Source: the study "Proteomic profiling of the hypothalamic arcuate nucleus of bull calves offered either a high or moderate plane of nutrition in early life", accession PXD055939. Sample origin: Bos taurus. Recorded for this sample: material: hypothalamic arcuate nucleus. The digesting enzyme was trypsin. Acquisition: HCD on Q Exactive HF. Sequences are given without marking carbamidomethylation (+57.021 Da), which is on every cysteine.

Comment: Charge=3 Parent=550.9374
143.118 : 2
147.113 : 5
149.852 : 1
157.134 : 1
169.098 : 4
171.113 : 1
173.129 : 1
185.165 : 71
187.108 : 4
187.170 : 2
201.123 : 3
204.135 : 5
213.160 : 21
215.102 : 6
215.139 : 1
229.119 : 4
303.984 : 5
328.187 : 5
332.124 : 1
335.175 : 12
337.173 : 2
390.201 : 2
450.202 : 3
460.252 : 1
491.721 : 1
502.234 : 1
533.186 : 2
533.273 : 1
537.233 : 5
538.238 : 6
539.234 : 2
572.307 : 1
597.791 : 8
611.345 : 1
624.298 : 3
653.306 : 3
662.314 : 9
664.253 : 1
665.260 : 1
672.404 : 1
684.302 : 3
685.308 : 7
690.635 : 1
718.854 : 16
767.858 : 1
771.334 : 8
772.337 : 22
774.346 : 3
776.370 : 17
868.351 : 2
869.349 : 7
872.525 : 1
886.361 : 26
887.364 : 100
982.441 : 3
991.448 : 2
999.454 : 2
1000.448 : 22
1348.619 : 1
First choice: VDLEGEREVSFGEGK [secure, 99%]
Formula: C70H111N19O27
Theoretical neutral mass: 1649.7897 Da
Error: +0.4 ppm
Cleavages seen: 8 of 14
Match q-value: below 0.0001
Protein match: Ras-related protein Rap-2 (RAP2B, A4IFU2)
Species: Bos taurus
Measured neutral mass: 1649.790 Da
Order taken from the database: G5-V9, S10-F11, G12-E13
Peak annotations:
143.118 : 2 = ?
147.113 : 5 = y1
149.852 : 1 = ?
157.134 : 1 = ?
169.098 : 4 = ?
171.113 : 1 = ?
173.129 : 1 = ?
185.165 : 71 = ?
187.108 : 4 = a2
187.170 : 2 = ?
201.123 : 3 = ?
204.135 : 5 = y2
213.160 : 21 = ?
215.102 : 6 = b2
215.139 : 1 = ?
229.119 : 4 = ?
303.984 : 5 = ?
328.187 : 5 = b3
332.124 : 1 = ?
335.175 : 12 = ?
337.173 : 2 = ?
390.201 : 2 = y4
450.202 : 3 = ?
460.252 : 1 = ?
491.721 : 1 = ?
502.234 : 1 = ?
533.186 : 2 = ?
533.273 : 1 = ?
537.233 : 5 = ?
538.238 : 6 = ?
539.234 : 2 = ?
572.307 : 1 = ?
597.791 : 8 = y11^2
611.345 : 1 = ?
624.298 : 3 = y6
653.306 : 3 = y12-H2O^2
662.314 : 9 = y12^2
664.253 : 1 = ?
665.260 : 1 = ?
672.404 : 1 = ?
684.302 : 3 = ?
685.308 : 7 = ?
690.635 : 1 = ?
718.854 : 16 = y13^2
767.858 : 1 = y14-NH3^2
771.334 : 8 = ?
772.337 : 22 = ?
774.346 : 3 = ?
776.370 : 17 = y14^2
868.351 : 2 = ?
869.349 : 7 = ?
872.525 : 1 = ?
886.361 : 26 = ?
887.364 : 100 = ?
982.441 : 3 = ?
991.448 : 2 = ?
999.454 : 2 = ?
1000.448 : 22 = ?
1348.619 : 1 = ?